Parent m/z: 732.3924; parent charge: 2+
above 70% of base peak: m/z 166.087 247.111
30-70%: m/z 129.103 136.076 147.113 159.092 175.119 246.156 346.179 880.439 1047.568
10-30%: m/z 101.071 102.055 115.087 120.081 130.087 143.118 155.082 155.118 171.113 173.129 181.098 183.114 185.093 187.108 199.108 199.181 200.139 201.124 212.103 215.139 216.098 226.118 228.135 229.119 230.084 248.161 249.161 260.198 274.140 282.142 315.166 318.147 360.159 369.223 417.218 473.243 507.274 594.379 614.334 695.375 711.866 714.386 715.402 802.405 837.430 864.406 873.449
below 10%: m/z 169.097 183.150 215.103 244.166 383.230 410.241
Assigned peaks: 129.10 -> y1-H2O, 130.09 -> y1-NH3, 147.11 -> y1, 183.11 -> b2-CH4SO, 247.11 -> b2, 248.16 -> y2, 318.15 -> int. M(ox)VA, 346.18 -> b3, 417.22 -> b4, 507.27 -> y5, 714.39 -> b7, 837.43 -> y9, 1047.57 -> y11
Peptide: VM(ox)VAPISGSVTTGTK (confidence 0.99)
Modified residues: oxidation on M2
Precursor error: +0.1 ppm
Matched intensity: 32%
Protein match: Nucleosome-remodeling factor subunit BPTF (BPTF, Q12830)
Position in protein: 2075-2089
Measured neutral mass: 1462.770 Da
Residues whose order the peaks leave open: V1-M2, P5-I6, G8-V10, T11-G13

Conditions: The sample originates from Homo sapiens. Chromatin fractionation, SA1 or IgG immunoprecipitation, short SDS-PAGE run, in-gel TCEP reduction, chloroacetamide alkylation, trypsin digestion; nanoLC C18 60 min gradient on Q Exactive Plus, DDA top10 HCD, MaxQuant LFQ and MSstats. The sample: strain: HCT116 RAD21-mAID-mClover OsTIR1; material: chromatin-bound protein immunoprecipitate. Protein digestion was performed with trypsin. Fragment peaks have been charge-reduced to 1+ wherever their charge could be determined.